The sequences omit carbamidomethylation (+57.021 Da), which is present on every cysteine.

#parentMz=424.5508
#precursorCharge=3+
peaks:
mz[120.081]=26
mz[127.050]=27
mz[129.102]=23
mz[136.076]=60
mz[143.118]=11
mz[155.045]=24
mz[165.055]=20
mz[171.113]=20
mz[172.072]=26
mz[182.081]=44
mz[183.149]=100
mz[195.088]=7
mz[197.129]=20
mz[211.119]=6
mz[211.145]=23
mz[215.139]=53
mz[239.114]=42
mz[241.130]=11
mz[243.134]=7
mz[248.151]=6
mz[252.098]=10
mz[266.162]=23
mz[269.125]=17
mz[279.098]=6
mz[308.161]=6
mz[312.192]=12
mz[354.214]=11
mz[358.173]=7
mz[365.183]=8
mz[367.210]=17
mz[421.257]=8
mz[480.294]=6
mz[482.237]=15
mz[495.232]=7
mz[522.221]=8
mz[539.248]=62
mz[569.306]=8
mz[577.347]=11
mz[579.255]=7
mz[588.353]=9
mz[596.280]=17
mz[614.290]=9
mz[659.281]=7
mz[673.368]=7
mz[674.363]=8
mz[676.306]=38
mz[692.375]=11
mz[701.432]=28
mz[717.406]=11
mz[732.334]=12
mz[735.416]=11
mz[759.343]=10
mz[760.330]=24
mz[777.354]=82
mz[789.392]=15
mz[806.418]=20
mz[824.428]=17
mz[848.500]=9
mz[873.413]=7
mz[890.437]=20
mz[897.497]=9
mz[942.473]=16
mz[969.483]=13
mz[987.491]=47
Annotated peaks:
182.081 y1 +Y
539.248 y4 +KDN
676.306 y5 +H
777.354 y6 +T
890.437 y7 +I
987.491 y8 +P
171.113 b2 +IG
279.098 y2-NH3
522.221 y4-NH3
659.281 y5-NH3
759.343 y6-H2O
760.330 y6-NH3
873.413 y7-NH3
969.483 y8-H2O
365.183 b4-NH3
143.118 a2
269.125 int(GNP)
312.192 int(PIT)
358.173 int(KDN)
367.210 int(THK)
480.294 int(ITHK)
482.237 int(THKD)
495.232 int(HKDN)
577.347 int(PITHK)
692.375 int(PITHKD)
136.076 imm Y
First choice: IGNPITHKDNY
Conf.: 99%
PTMs: none
Elemental formula: C56H86N16O18
Monoisotopic mass: 1270.6306 Da
Mass error: -0.0 ppm
Share of listed intensity explained: 45%
Bond coverage: 7 of 10
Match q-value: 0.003
Species: Caenorhabditis elegans
Measured neutral mass: 1270.631 Da

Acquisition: Sample: Caenorhabditis elegans. The sample: strain: syp-4::ha(ie29); gfp::cosa-1(meIs8); genotype: HA-tagged SYP-4, GFP-tagged COSA-1; material: meiotic nuclei from germline; time: young adult (48 hours after L1); medium: peptone-enriched nematode growth medium with E. coli OP50; treatment: bait: anti-HA antibody (SYP-4::HA); extract: anti-HA immunoprecipitation, in-gel digestion. Proteins were subjected to digestion with chymotrypsin.